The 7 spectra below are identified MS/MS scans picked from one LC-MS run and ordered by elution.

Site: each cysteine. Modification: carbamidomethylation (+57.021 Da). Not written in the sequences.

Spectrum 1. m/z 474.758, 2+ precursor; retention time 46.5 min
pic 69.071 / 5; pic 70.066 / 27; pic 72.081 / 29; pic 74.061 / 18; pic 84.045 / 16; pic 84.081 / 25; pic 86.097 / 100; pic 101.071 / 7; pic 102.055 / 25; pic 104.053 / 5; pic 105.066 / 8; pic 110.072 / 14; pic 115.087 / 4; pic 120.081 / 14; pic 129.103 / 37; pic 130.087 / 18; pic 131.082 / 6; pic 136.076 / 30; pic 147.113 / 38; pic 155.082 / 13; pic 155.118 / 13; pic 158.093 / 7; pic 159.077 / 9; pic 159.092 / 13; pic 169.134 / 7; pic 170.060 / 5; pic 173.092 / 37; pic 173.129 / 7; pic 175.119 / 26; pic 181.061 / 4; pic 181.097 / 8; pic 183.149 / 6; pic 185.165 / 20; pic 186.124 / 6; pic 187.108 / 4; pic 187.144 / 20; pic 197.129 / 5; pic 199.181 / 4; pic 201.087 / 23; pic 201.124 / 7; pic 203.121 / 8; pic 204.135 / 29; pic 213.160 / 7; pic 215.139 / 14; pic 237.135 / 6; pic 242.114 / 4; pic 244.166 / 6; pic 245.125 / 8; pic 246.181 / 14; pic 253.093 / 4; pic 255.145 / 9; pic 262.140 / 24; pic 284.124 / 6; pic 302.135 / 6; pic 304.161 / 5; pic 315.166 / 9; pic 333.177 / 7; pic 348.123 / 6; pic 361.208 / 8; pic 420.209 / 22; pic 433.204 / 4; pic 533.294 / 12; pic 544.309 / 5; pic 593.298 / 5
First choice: AETLISEGK as its M+1 isotope - very strong
Peak labels:
Imm-T: 74.061
Imm-E-H2O: 84.045
Imm-K-NH3: 84.081
Imm-L/I: 86.097
Imm-E: 102.055
y(1)-H2O: 129.103
y(1)-NH3: 130.087
y(1): 147.113
a(2): 173.092
y(2)-H2O: 186.124
y(2)-NH3: 187.108
b(2): 201.087
y(2): 204.135
b(3)-H2O: 284.124
b(3): 302.135
y(3)-H2O: 315.166
y(3): 333.177
y(4): 420.209
y(5): 533.294

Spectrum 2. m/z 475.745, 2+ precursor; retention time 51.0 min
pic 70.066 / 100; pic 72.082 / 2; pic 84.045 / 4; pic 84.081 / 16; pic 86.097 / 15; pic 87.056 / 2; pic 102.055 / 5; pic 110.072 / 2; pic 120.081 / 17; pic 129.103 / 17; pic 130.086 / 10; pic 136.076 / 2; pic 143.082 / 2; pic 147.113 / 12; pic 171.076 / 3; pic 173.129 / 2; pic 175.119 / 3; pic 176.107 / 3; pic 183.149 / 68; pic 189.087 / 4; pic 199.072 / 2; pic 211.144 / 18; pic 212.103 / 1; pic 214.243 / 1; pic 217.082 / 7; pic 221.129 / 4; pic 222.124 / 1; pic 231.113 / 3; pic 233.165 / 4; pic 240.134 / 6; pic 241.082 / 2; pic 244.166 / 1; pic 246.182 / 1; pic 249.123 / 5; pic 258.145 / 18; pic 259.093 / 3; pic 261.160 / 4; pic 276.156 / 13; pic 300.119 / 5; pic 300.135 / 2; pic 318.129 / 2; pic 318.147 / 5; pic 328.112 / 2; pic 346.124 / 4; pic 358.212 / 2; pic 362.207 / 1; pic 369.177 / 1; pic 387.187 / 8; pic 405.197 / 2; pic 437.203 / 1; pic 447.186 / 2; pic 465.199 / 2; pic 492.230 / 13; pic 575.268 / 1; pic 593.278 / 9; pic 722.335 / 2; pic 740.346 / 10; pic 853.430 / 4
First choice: PLFTSEEK - very strong
Peak labels:
Imm-P: 70.066
Imm-E-H2O: 84.045
Imm-K-NH3: 84.081
Imm-L/I: 86.097
Imm-E: 102.055
Imm-F: 120.081
y(1)-H2O: 129.103
y(1)-NH3: 130.086
y(1): 147.113
internal TS-H2O: 171.076
a(2): 183.149
internal TS: 189.087
internal SE-H2O: 199.072
b(2): 211.144
internal SE: 217.082
internal FT-CO: 221.129
internal FT-H2O: 231.113
internal LF-CO: 233.165
internal EE-H2O: 241.082
internal FT: 249.123
y(2)-H2O: 258.145
internal EE: 259.093
internal LF: 261.160
y(2): 276.156
internal TSE-H2O: 300.119
internal TSE: 318.129
internal SEE-H2O: 328.112
internal SEE: 346.124
b(3): 358.212
internal LFT: 362.207
y(3)-H2O: 387.187
y(3): 405.197
internal FTSE: 465.199
y(4): 492.230
y(5)-H2O: 575.268
y(5): 593.278
y(6)-H2O: 722.335
y(6): 740.346
y(7): 853.430

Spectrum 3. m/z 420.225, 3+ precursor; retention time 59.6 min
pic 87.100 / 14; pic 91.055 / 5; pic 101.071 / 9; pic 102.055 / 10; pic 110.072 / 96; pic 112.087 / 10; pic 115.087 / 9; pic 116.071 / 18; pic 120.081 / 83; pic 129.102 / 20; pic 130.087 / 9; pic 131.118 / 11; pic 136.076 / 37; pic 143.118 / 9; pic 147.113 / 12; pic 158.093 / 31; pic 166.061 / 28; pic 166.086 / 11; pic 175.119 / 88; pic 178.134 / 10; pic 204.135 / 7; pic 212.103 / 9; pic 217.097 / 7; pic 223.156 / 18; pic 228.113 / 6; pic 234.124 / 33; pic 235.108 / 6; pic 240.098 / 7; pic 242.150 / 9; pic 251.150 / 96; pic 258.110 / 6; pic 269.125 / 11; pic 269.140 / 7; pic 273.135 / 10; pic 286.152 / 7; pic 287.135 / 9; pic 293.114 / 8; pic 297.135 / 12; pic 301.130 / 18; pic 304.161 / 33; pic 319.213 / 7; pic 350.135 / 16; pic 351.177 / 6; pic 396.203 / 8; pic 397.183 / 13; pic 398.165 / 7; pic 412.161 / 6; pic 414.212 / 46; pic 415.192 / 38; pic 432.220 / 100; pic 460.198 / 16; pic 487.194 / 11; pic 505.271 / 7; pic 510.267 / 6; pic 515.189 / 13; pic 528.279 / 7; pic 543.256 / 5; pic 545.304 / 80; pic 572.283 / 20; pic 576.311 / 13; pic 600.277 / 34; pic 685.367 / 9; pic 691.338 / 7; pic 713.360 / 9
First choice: LHYEGILQER as its M+1 isotope - very strong
Peak labels:
Imm-Q: 101.071
Imm-E: 102.055
Imm-H: 110.072
Imm-R-NH3: 112.087
Imm-Y: 136.076
y(1)-NH3: 158.093
y(1): 175.119
a(2): 223.156
internal QE-H2O: 240.098
internal LQ: 242.150
b(2): 251.150
internal QE: 258.110
internal HY-CO: 273.135
y(2)-H2O: 286.152
y(2)-NH3: 287.135
internal YE: 293.114
internal HY: 301.130
y(2): 304.161
internal YEG: 350.135
b(3)-H2O: 396.203
b(3): 414.212
y(3)-NH3: 415.192
y(3): 432.220
internal HYEG: 487.194
y(4)-NH3: 528.279
b(4): 543.256
y(4): 545.304
a(5): 572.283
b(5): 600.277
a(6): 685.367
b(6): 713.360

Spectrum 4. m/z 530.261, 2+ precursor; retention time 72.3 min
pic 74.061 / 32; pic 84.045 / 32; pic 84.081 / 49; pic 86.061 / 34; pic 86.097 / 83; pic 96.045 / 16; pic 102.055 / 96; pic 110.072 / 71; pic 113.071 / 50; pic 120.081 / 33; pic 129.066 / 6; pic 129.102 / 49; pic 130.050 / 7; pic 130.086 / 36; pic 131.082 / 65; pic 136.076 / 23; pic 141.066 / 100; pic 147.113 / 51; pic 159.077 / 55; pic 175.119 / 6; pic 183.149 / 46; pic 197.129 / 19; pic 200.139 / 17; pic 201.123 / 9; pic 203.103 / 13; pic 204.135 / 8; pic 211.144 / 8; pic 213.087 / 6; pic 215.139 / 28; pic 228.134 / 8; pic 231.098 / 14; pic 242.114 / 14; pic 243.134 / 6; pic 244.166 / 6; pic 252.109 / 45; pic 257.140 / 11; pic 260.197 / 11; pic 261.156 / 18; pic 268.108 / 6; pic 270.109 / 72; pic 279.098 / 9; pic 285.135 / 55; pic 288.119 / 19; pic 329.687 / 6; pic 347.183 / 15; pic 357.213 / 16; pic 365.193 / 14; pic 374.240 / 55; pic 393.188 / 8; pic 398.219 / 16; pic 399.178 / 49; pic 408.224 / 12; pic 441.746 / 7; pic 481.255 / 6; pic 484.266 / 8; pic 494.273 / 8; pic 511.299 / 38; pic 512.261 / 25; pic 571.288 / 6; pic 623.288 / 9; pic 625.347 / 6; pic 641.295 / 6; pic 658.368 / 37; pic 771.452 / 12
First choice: PIYDYFGGK - strong
Peak labels:
Imm-K-NH3: 84.081
Imm-L/I: 86.097
Imm-F: 120.081
y(1)-H2O: 129.102
y(1)-NH3: 130.086
Imm-Y: 136.076
y(1): 147.113
a(2): 183.149
y(2): 204.135
b(2): 211.144
y(3): 261.156
y(4): 408.224
y(5): 571.288

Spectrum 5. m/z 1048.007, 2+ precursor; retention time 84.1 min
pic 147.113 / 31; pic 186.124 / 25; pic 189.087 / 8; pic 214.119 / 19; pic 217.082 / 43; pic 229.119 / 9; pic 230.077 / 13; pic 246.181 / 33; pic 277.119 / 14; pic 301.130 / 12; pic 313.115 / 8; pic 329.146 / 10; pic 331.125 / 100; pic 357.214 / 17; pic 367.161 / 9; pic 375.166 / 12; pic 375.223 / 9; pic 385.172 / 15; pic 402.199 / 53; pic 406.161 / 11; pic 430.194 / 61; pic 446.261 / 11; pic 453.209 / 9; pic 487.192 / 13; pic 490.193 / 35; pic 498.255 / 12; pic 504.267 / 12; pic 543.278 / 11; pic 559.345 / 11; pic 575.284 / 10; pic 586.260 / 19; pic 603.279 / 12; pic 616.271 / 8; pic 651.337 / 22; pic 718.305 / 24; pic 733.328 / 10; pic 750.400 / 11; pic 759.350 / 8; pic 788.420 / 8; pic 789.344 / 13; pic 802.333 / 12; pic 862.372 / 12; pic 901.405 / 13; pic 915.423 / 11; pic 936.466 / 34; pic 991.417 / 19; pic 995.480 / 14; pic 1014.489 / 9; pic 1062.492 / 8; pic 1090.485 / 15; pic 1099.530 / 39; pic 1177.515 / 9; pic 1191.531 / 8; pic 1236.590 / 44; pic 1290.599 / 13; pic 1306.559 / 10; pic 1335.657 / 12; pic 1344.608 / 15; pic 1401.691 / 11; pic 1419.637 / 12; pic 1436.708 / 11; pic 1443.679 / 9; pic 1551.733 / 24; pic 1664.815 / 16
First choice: TDNVIDTVHYGEVFEEVK as its M+1 isotope - very strong
Peak labels:
y(1): 147.113
internal NV-CO: 186.124
a(2): 189.087
internal NV: 214.119
b(2): 217.082
internal ID: 229.119
internal DN: 230.077
y(2): 246.181
internal FE: 277.119
internal HY: 301.130
b(3)-H2O: 313.115
internal DNV: 329.146
b(3): 331.125
y(3)-H2O: 357.214
y(3): 375.223
a(4): 402.199
internal FEE: 406.161
b(4): 430.194
internal DTVH: 453.209
internal HYGE: 487.192
y(4): 504.267
b(5): 543.278
y(5): 651.337
y(6): 750.400
b(7): 759.350
y(8): 936.466
b(9): 995.480
y(9): 1099.530
y(10): 1236.590
y(11): 1335.657
b(12): 1344.608
y(12): 1436.708
b(13): 1443.679
y(13): 1551.733
y(14): 1664.815

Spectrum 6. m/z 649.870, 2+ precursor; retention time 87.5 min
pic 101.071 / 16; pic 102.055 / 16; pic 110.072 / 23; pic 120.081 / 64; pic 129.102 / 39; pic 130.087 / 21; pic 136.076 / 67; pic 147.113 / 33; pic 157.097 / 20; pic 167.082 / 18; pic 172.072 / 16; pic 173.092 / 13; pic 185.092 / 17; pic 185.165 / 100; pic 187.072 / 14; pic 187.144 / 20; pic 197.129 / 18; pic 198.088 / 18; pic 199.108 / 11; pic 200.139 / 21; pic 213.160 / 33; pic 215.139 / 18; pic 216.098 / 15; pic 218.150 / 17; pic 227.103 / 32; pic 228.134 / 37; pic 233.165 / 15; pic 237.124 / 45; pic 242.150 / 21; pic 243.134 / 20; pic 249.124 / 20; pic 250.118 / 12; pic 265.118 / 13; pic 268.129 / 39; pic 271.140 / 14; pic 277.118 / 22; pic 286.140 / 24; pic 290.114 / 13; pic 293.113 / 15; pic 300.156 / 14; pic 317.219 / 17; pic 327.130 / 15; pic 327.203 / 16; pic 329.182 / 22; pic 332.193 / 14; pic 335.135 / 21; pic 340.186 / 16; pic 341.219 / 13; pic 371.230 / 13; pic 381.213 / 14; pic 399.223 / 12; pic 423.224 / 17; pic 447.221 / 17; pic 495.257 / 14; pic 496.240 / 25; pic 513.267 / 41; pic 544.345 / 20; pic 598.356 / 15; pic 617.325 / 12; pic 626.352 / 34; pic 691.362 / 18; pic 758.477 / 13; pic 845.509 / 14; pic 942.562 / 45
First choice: GEIVGLIGLN[+0.9840]GAGK - strong
Peak labels:
Imm-E: 102.055
y(1)-H2O: 129.102
y(1)-NH3: 130.087
y(1): 147.113
b(2): 187.072
b(3): 300.156
y(4): 332.193
a(4): 371.230
b(4)-H2O: 381.213
b(4): 399.223
y(5): 447.221
y(7): 617.325

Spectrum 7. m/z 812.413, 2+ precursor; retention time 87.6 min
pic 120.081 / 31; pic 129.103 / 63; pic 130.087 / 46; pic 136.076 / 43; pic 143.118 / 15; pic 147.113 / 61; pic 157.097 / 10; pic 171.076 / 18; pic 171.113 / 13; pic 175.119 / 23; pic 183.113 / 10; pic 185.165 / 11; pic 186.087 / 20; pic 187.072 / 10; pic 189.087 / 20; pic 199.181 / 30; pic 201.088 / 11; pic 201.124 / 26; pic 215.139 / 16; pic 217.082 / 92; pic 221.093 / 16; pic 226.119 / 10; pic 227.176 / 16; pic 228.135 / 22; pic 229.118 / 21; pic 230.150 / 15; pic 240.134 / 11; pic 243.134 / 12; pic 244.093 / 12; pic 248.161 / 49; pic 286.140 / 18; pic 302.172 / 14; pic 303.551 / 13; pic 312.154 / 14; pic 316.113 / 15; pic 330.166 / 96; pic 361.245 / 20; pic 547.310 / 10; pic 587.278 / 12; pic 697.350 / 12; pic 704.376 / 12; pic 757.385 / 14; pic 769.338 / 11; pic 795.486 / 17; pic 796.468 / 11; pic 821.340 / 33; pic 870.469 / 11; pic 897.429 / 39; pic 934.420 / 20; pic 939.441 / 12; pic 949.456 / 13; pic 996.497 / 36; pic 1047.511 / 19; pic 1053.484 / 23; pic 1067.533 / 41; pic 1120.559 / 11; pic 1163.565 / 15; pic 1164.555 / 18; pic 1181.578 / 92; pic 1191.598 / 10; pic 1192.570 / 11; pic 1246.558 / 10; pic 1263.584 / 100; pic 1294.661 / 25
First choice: TDLINAVAEQADLTK + a sodium ion in place of a proton (+21.982 Da) (site open) - strong
Peak labels:
y(1)-H2O: 129.103
y(1)-NH3: 130.087
internal AV-CO: 143.118
y(1): 147.113
internal AV: 171.113
internal NA: 186.087
internal AD: 187.072
a(2): 189.087
internal LI-CO: 199.181
internal DL-CO: 201.124
internal LT: 215.139
b(2): 217.082
internal LI: 227.176
internal IN: 228.135
internal DL: 229.118
y(2)-H2O: 230.150
y(2): 248.161
a(3): 302.172
b(3)-H2O: 312.154
b(3): 330.166
y(3): 361.245
y(5): 547.310
y(13)(2+): 704.376
y(8): 897.429
b(9): 949.456
y(9): 996.497
y(10): 1067.533
y(11)-H2O: 1163.565
y(11)-NH3: 1164.555
y(11): 1181.578
b(12)-NH3: 1246.558
b(12): 1263.584
y(12): 1294.661

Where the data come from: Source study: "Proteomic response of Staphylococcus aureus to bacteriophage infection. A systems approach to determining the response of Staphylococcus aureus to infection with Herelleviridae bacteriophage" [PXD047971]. The sample comes from Staphylococcus aureus. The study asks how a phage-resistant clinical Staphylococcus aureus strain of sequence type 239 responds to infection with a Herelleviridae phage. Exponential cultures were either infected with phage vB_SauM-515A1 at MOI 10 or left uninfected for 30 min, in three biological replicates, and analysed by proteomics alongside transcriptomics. Sample conditions: strain: SA191REV (sequence type 239); material: cells; medium: LB. Digestion protease: trypsin. Instrument used: Q Exactive HF.